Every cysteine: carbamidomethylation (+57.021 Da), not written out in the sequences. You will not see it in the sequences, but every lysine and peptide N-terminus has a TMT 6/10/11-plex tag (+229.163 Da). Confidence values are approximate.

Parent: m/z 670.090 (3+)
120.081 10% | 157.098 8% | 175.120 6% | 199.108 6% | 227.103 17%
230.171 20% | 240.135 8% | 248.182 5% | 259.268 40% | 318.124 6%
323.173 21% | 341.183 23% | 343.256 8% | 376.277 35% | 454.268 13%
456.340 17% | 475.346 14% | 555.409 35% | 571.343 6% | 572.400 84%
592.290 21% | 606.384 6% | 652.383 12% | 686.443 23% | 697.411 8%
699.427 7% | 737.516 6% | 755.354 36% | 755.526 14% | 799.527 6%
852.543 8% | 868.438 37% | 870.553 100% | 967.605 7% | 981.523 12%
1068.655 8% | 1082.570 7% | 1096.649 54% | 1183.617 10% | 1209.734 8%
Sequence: LLVLSDPELLNPVK (high)
PTMs: only the fixed ones
Theoretical neutral mass: 2007.2386 Da
Intensity explained: 61%
Observed mass: 2007.248 Da
Stretches of unproven order: L4-S5
Interpreted peaks:
* 199.108 = int PE-CO
* 227.103 = int PE
* 230.171 = cleaved tag
* 343.256 = b1
* 376.277 = y1
* 456.340 = b2
* 475.346 = y2
* 555.409 = b3
* 572.400 = y3
* 686.443 = y4
* 737.516 = b5-H2O
* 755.526 = b5
* 799.527 = y5
* 852.543 = b6-H2O
* 870.553 = b6
* 967.605 = b7
* 1068.655 = a8
* 1096.649 = b8
* 1209.734 = b9

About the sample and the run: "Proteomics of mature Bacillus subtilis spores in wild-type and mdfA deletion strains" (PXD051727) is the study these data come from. The sample is from Bacillus subtilis PY79. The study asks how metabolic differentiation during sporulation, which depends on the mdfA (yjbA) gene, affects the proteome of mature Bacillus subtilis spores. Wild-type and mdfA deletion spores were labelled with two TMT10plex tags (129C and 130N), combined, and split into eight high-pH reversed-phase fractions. Experimental condition: strain: PY79; material: mature spores; extract: high pH reversed-phase peptide fraction; fraction: 6. Protein cleavage by trypsin. These spectra were measured on Orbitrap Fusion.